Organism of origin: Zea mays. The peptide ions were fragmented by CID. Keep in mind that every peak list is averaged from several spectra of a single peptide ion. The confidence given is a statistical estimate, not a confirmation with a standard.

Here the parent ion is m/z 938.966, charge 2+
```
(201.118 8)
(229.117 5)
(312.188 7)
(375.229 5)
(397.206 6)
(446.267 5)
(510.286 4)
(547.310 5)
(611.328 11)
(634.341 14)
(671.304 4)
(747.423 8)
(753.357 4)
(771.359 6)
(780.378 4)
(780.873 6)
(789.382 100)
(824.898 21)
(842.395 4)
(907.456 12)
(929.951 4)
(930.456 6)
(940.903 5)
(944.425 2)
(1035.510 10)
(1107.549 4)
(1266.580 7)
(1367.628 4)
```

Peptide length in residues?
It has 17 residues.

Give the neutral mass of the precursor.
1875.917 Da. Working: subtract the proton mass 1.00728 from the m/z, then multiply by 2.

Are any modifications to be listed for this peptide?
Yes, this peptide has carbamidomethylation on C7 and carbamidomethylation on C10.

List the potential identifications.
DLAPLTC(+57.02)AQC(+57.02)LSTALSR (0.99)

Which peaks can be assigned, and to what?
375.23 y3 | 446.27 y4 | 547.31 y5 | 634.34 y6 | 747.42 y7 | 907.46 y8 | 1035.51 y9 | 1266.58 y11 | 1367.63 y12 | 789.38 y14²⁺ | 824.90 y15²⁺ | 229.12 b2 | 397.21 b4 | 510.29 b5 | 611.33 b6 | 771.36 b7 | 842.40 b8 | 780.38 y14-H2O²⁺ | 780.87 y14-NH3²⁺ | 753.36 b7-H2O | 201.12 a2 | 929.95 p-H2O²⁺ | 930.46 p-NH3²⁺ | 312.19 int PLT | 671.30 int PLTC(+57.02)AQ

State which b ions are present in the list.
b2, b4, b5, b6, b7 and b8.